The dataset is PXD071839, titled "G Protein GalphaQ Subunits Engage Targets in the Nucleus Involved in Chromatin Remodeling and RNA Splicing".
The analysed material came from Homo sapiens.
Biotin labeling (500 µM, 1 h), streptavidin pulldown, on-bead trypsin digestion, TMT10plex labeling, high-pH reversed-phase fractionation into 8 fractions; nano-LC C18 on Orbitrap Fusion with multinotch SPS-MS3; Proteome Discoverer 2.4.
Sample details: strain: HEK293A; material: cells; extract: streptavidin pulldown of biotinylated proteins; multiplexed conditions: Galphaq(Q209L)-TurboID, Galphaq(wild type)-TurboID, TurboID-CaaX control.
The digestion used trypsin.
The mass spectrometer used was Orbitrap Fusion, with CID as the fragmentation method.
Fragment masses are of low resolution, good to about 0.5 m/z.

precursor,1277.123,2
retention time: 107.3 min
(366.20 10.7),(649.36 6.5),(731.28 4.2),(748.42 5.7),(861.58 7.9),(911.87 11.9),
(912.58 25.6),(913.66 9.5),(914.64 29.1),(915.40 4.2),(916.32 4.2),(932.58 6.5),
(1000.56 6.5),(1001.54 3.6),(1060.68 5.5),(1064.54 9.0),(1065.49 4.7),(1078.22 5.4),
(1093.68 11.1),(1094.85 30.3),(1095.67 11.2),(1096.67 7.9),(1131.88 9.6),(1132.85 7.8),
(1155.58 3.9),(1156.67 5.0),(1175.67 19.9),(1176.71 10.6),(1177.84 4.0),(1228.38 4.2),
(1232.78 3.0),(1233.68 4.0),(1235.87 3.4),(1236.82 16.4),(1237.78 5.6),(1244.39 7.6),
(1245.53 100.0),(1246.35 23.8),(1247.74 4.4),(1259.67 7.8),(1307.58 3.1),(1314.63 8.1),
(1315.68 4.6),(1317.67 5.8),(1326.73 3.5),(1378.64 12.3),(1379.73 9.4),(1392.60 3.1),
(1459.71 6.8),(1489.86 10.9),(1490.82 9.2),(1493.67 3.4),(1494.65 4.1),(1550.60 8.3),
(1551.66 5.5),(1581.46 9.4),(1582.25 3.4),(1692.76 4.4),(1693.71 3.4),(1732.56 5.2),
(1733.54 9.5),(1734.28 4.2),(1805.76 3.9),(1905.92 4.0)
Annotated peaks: 649.36: b3, 748.42: b4, 861.58: b5, 914.64: b6-18, 932.58: b6, 1060.68: b7, 1064.54: y9, 1065.49: y9 iso1, 1175.67: b8, 1176.71: b8 iso1, 1307.58: y12, 1317.67: b10, 1378.64: y13, 1379.73: y13 iso1, 1489.86: b12, 1490.82: b12 iso1, 1493.67: y14, 1692.76: y16, 1693.71: y16 iso1, 1805.76: y17
First choice: [+304.2071]-TQDVLAQDAAGDNLEM[+15.9949]MAPSR (prob. 0.45) / [+304.2071]-TQDVLAQDAAGDNLEMM[+15.9949]APSR (prob. 0.45)
These differ only in where the modification sits.
Protein match: Centrosomal protein of 131 kDa (CEP131, Q9UPN4)
Taxon: Homo sapiens